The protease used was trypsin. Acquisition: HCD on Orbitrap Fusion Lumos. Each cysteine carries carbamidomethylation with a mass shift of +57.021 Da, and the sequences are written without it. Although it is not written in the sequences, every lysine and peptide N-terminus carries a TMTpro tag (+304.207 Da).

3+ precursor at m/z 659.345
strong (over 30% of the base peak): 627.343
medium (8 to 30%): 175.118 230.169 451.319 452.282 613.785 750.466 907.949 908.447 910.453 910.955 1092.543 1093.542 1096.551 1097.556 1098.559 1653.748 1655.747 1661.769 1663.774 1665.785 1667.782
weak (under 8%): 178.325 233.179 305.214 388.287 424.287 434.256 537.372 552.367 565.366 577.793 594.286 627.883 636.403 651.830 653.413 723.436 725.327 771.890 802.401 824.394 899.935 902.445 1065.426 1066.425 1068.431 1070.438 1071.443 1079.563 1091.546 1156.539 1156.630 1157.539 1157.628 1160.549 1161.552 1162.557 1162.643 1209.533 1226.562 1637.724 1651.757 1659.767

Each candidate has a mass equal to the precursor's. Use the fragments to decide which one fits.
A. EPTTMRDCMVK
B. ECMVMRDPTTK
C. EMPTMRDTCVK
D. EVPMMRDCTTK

Candidate B.

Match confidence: 99%
Fragment assignments: {"451.319": "y1+", "552.367": "y2+", "653.413": "y3+", "750.466": "y4+", "771.890": "y10++", "434.256": "b1+", "594.286": "b2+", "725.327": "b3+", "824.394": "b4+", "1226.562": "b7+", "613.785": "b7++", "1209.533": "b7-NH3+", "305.214": "intact tag"}